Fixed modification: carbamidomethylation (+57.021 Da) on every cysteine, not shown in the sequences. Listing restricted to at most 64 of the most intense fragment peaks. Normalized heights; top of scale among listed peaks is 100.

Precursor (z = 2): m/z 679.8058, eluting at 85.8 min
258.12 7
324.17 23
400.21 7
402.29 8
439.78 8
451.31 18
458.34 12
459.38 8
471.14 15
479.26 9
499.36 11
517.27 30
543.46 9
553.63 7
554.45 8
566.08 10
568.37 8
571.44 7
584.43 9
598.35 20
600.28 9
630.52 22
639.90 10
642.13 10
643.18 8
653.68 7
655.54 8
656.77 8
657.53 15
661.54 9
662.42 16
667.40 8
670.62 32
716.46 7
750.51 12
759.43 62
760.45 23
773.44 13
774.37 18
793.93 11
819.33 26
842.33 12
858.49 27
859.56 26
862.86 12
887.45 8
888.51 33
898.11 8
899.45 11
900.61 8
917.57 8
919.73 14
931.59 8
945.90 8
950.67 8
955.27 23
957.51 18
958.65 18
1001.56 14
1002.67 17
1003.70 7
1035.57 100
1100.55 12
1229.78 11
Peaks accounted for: y3 402.29 | y4 517.27 | y5 630.52 | y6 759.43 | y7 888.51 | y8 1035.57 | y9^2 598.35 | b2 324.17 | b3 471.14 | b4 600.28 | b6 842.33 | b7 957.51 | y4-H2O 499.36 | precursor-H2O^2 670.62 | y6 M+1 760.45
Best candidate: YCFEELDLNR
Confidence: 0.65
Alternative assignments: YCFEEIDLNR, 0.35

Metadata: The material is from Staphylococcus aureus subsp. aureus str. Newman. Sample conditions: strain: Newman; material: cells; medium: chemically defined medium without methionine; treatment: methionine addition after methionine deprivation; dose: 10 mM methionine; time: 240 min after methionine addition; method: Orbitrap Elite, label-free. Protein digestion was performed with trypsin. The fragmentation method was CID. Low-resolution MS/MS; allow 0.5 m/z on fragment masses.